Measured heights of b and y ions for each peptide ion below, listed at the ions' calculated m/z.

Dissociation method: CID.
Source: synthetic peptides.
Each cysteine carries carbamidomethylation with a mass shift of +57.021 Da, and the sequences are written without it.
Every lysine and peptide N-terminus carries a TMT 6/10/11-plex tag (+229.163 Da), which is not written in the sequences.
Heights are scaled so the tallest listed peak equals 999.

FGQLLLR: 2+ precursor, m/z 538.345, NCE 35
[
175.119 | 260 "y1"
288.203 | 40 "y2"
350.229 | 20 "y6^2+"
377.239 | 190 "b1"
401.287 | 40 "y3"
434.260 | 70 "b2"
514.371 | 60 "y4"
562.319 | 390 "b3"
642.430 | 40 "y5"
675.403 | 779 "b4"
699.451 | 430 "y6"
788.487 | 999 "b5"
901.571 | 549 "b6"
]

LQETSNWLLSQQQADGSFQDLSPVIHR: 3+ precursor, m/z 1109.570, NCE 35
[
312.178 | 20 "y2"
343.254 | 20 "b1"
425.262 | 100 "y3"
471.313 | 40 "b2"
524.330 | 30 "y4"
532.796 | 10 "y9^2+"
600.355 | 100 "b3"
606.330 | 30 "y10^2+"
621.383 | 679 "y5"
649.846 | 30 "y11^2+"
678.357 | 430 "y12^2+"
701.403 | 90 "b4"
708.415 | 619 "y6"
735.870 | 50 "y13^2+"
771.389 | 80 "y14^2+"
788.435 | 80 "b5"
821.499 | 699 "y7"
835.418 | 30 "y15^2+"
899.448 | 20 "y16^2+"
902.478 | 350 "b6"
936.526 | 370 "y8"
963.477 | 40 "y17^2+"
1006.993 | 220 "y18^2+"
1063.535 | 100 "y19^2+"
1064.585 | 300 "y9"
1088.557 | 589 "b7"
1201.641 | 839 "b8"
1211.653 | 220 "y10"
1213.117 | 100 "y21^2+"
1270.138 | 30 "y22^2+"
1298.685 | 140 "y11"
1313.654 | 100 "y23^2+"
1314.725 | 999 "b9"
1355.707 | 380 "y12"
1364.178 | 70 "y24^2+"
1401.758 | 300 "b10"
1428.699 | 30 "y25^2+"
1470.734 | 300 "y13"
1492.729 | 60 "y26^2+"
1529.816 | 190 "b11"
1541.771 | 220 "y14"
1576.796 | 280 "b26^2+"
1657.875 | 180 "b12"
1669.829 | 80 "y15"
1785.933 | 150 "b13"
1797.888 | 40 "y16"
1856.970 | 110 "b14"
1925.946 | 10 "y17"
1971.997 | 280 "b15"
]

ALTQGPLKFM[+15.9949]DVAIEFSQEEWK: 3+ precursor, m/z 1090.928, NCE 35
[
376.276 | 333 "y1"
515.339 | 111 "b3"
562.355 | 444 "y2"
634.411 | 444 "b8^2+"
643.398 | 222 "b4"
691.398 | 333 "y3"
700.419 | 222 "b5"
707.945 | 222 "b9^2+"
820.440 | 333 "y4"
838.976 | 888 "b11^2+"
888.510 | 444 "b12^2+"
910.556 | 222 "b7"
924.029 | 666 "b13^2+"
948.499 | 777 "y5"
980.571 | 777 "b14^2+"
1035.531 | 666 "y6"
1045.092 | 999 "b15^2+"
1118.626 | 333 "b16^2+"
1162.142 | 333 "b17^2+"
1182.599 | 666 "y7"
1290.693 | 333 "b19^2+"
1311.642 | 777 "y8"
1314.693 | 444 "y18^2+"
1355.214 | 666 "b20^2+"
1378.722 | 111 "y19^2+"
1424.726 | 333 "y9"
1429.246 | 111 "y20^2+"
1448.254 | 444 "b21^2+"
1485.788 | 222 "y21^2+"
1495.763 | 333 "y10"
1561.918 | 111 "b10"
1594.831 | 777 "y11"
]

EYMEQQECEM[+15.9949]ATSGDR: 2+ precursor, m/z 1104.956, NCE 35
[
347.167 | 81 "y3"
359.213 | 270 "b1"
434.199 | 135 "y4"
521.700 | 189 "y9^2+"
522.276 | 594 "b2"
535.247 | 216 "y5"
606.284 | 216 "y6"
653.317 | 540 "b3"
753.320 | 216 "y7"
778.801 | 54 "y13^2+"
782.359 | 999 "b4"
882.362 | 108 "y8"
910.418 | 567 "b5"
925.853 | 81 "y15^2+"
1038.476 | 567 "b6"
1042.393 | 567 "y9"
1167.519 | 918 "b7"
1171.435 | 189 "y10"
1299.494 | 243 "y11"
1327.550 | 216 "b8"
1427.553 | 405 "y12"
1456.592 | 729 "b9"
1556.595 | 270 "y13"
1603.628 | 162 "b10"
1674.665 | 162 "b11"
1687.636 | 162 "y14"
1775.712 | 135 "b12"
1850.699 | 243 "y15"
1862.744 | 54 "b13"
]

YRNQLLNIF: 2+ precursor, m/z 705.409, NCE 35
[
396.222 | 20 "b4^2+"
452.764 | 50 "b5^2+"
509.306 | 110 "b6^2+"
549.335 | 20 "b2"
566.327 | 999 "b7^2+"
622.869 | 410 "b8^2+"
663.378 | 10 "b3"
791.436 | 20 "b4"
904.520 | 30 "b5"
1017.604 | 70 "b6"
1131.647 | 80 "b7"
]

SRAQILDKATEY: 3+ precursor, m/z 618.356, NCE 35
[
237.155 | 20 "b2^2+"
272.674 | 10 "b3^2+"
336.703 | 40 "b4^2+"
393.245 | 40 "b5^2+"
420.737 | 10 "y5^2+"
449.787 | 100 "b6^2+"
473.303 | 30 "b2"
483.209 | 20 "y4"
507.301 | 999 "b7^2+"
544.340 | 40 "b3"
655.364 | 120 "y9^2+"
672.399 | 20 "b4"
685.930 | 70 "b8^2+"
721.448 | 80 "b9^2+"
768.933 | 100 "y11^2+"
771.972 | 30 "b10^2+"
785.483 | 20 "b5"
836.493 | 70 "b11^2+"
840.466 | 480 "y5"
898.567 | 20 "b6"
955.493 | 70 "y6"
1013.594 | 80 "b7"
1068.578 | 40 "y7"
]